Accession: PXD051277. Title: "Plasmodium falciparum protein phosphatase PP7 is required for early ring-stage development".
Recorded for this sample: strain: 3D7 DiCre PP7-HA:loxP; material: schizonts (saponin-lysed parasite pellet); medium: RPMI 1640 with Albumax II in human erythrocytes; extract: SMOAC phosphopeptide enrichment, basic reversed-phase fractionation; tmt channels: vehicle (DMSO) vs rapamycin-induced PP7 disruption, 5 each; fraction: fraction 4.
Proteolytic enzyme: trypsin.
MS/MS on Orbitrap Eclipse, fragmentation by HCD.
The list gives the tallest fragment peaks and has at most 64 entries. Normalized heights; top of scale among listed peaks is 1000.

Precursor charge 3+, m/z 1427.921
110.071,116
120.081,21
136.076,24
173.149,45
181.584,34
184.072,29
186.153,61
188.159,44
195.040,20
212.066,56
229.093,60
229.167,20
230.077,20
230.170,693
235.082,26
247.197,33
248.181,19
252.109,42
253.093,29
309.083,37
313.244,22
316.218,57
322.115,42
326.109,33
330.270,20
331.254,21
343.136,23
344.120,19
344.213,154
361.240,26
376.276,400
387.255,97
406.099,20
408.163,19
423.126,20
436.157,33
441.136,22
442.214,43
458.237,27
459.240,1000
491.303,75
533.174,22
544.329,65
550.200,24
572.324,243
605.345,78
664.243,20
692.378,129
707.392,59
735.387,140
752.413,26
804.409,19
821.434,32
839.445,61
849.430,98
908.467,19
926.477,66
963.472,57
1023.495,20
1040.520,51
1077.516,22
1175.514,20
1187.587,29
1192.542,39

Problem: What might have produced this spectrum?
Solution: [+229.1629]-NDIYNNNDNNNNDNNNNNS[+79.9663]DHNNNFNSFSNDK[+229.1629]
Chance of being right: 99%

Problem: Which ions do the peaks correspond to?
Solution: {"y1 +K[+229.1629]": 376.28, "y2 +D": 491.30, "y3 +N": 605.35, "y4 +S": 692.38, "y5 +F": 839.45, "y6 +S": 926.48, "y7 +N": 1040.52, "y8 +F": 1187.59, "b1 +[+229.1629]-N": 344.21, "b2 +D": 459.24, "b3 +I": 572.32, "b4 +Y": 735.39, "b5 +N": 849.43, "b6 +N": 963.47, "b7 +N": 1077.52, "b8 +D": 1192.54, "y5-H2O": 821.43, "y6-H2O": 908.47, "y7-NH3": 1023.50, "b2-NH3": 442.21, "b8-NH3": 1175.51, "a1": 316.22, "a3": 544.33, "a4": 707.39, "int(NN)": 229.09, "int(ND)": 230.08, "int(HN)": 252.11, "int(DH)": 253.09, "int(NNN)": 343.14, "int(NND)": 344.12, "imm H": 110.07, "imm F": 120.08, "imm Y": 136.08, "cleaved tag": 230.17}

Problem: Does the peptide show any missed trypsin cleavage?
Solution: Count: 0.

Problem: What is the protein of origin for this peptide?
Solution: Uncharacterized protein (PF3D7_1442400, Q8IL47), residues 1512 to 1543.

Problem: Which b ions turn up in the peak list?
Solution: b1, b2, b3, b4, b5, b6, b7 and b8.